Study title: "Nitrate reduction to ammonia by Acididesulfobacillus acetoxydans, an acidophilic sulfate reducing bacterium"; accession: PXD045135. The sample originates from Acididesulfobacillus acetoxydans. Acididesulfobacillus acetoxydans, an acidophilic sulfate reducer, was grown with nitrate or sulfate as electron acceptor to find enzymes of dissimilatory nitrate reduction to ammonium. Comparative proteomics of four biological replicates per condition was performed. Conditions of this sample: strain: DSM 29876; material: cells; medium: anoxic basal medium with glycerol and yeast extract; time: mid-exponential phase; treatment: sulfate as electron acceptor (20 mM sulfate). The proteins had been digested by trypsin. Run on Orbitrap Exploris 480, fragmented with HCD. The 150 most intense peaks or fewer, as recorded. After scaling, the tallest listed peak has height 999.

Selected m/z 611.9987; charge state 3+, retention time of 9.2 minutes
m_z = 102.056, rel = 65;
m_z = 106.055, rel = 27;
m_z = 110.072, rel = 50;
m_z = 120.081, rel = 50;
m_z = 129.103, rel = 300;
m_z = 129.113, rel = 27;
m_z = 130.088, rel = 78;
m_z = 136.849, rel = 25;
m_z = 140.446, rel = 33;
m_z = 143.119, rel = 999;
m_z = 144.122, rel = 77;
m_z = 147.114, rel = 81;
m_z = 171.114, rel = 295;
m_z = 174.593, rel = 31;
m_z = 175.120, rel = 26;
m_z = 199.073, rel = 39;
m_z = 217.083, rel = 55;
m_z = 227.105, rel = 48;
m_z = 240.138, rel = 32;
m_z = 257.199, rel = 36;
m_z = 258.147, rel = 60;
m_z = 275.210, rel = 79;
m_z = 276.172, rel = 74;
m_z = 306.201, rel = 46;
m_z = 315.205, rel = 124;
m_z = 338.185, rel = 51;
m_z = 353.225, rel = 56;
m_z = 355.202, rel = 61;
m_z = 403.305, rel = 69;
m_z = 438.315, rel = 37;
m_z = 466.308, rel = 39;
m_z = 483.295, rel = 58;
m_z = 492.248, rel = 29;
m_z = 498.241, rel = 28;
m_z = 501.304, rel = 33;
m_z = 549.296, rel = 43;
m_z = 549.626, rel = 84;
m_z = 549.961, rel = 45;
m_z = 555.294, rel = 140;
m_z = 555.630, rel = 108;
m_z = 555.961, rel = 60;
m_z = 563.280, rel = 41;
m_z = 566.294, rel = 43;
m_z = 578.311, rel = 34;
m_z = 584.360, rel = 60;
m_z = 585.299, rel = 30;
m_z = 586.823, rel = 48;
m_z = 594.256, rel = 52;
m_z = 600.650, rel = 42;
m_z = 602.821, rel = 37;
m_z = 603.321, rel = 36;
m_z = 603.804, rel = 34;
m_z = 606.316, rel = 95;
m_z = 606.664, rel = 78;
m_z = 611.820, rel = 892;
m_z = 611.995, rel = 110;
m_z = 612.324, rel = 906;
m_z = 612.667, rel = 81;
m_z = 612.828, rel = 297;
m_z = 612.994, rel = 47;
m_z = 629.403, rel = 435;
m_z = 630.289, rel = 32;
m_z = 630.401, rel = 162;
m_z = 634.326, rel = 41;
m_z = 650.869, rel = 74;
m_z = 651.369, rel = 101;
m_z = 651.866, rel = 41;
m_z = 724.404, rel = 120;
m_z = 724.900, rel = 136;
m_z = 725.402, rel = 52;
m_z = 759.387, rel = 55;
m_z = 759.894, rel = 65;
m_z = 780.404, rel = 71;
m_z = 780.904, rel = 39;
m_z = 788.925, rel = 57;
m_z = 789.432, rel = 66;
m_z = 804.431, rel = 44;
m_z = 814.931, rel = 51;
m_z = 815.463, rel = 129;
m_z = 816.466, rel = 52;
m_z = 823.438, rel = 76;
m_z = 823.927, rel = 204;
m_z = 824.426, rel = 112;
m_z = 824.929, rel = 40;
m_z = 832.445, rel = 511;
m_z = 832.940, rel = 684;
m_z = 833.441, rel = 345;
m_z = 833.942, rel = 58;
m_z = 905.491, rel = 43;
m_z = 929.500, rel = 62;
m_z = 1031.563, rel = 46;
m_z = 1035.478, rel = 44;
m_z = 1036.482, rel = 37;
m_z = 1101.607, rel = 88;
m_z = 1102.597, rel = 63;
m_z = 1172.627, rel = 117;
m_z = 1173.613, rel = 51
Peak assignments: 102.056 imm E; 120.081 imm F; 129.103 y1-18; 130.088 y1-17; 143.119 a2; 144.122 a2 M+1; 147.114 y1; 171.114 b2; 199.073 SE-18 internal; 217.083 SE internal; 227.105 EP internal; 240.138 b3-18; 257.199 y2-18; 258.147 b3; 275.210 y2; 276.172 FK internal; 306.201 y5-18^2; 315.205 y5^2; 355.202 PEK internal; 403.305 y3; 483.295 PEKK internal; 492.248 SEFK internal; 555.294 y15^3; 555.630 y15^3 M+1; 555.961 y15^3 M+2; 578.311 y11-17^2; 586.823 y11^2; 606.316 precursor-17^3; 629.403 y5; 630.401 y5 M+1; 650.869 y12^2; 651.369 y12^2 M+1; 651.866 y12^2 M+2; 724.404 y13^2; 724.900 y13^2 M+1; 725.402 y13^2 M+2; 780.404 y14-17^2; 780.904 y14-17^2 M+1; 788.925 y14^2; 789.432 y14^2 M+1; 804.431 b8; 815.463 y7; 816.466 y7 M+1; 823.438 y15-18^2; 823.927 y15-17^2; 824.426 y15-17^2 M+1; 824.929 y15-17^2 M+2; 832.445 y15^2; 832.940 y15^2 M+1; 833.441 y15^2 M+2; 833.942 y15^2 M+3; 1101.607 y10; 1172.627 y11
Interpretation: GISEFKAATNGEPEKKK
Confidence: confident, 99%
Modifications: none
Formula: C80H132N22O27
Monoisotopic mass: 1832.9632 Da
Intensity explained: 64%
Neutral mass: 1832.974 Da
Residues whose order the peaks leave open: G1-I2, T9-N10, G11-E12, P13-E14